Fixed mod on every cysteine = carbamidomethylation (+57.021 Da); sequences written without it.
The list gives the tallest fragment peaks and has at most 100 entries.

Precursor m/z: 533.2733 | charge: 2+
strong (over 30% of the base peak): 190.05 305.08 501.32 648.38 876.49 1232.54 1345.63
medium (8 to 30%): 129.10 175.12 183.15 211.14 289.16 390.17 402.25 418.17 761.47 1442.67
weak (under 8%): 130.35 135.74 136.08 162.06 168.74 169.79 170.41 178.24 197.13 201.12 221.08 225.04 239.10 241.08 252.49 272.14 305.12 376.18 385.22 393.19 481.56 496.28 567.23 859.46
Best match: [Acetyl]-M[Oxidation]DLFVINR, confident, 99%
Chemical formula: C47H76N12O14S
Monoisotopic mass: 1064.5325 Da
Error: -0.4 ppm
Share of listed intensity explained: 69%
Bond coverage: 7 of 7
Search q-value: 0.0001
Measured neutral mass: 1064.532 Da
Peak labels:
162.06,a1
175.12,y1
190.05,b1
241.08,b2-CH4SO
272.14,y2-NH3
289.16,y2
305.08,b2
376.18,internal-DLF
385.22,y3-NH3
390.17,a3
402.25,y3
418.17,b3
501.32,y4
648.38,y5
761.47,y6
876.49,y7

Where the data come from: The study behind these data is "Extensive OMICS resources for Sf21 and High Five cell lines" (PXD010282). The study's record names Spodoptera frugiperda and Trichoplusia ni. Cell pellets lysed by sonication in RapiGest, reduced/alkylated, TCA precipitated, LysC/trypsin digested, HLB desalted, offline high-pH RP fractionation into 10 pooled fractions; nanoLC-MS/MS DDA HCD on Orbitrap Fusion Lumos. The enzyme used for digestion was trypsin. Peaks come from MaxQuant's processed lists, in which most multiply charged fragments are given as 1+.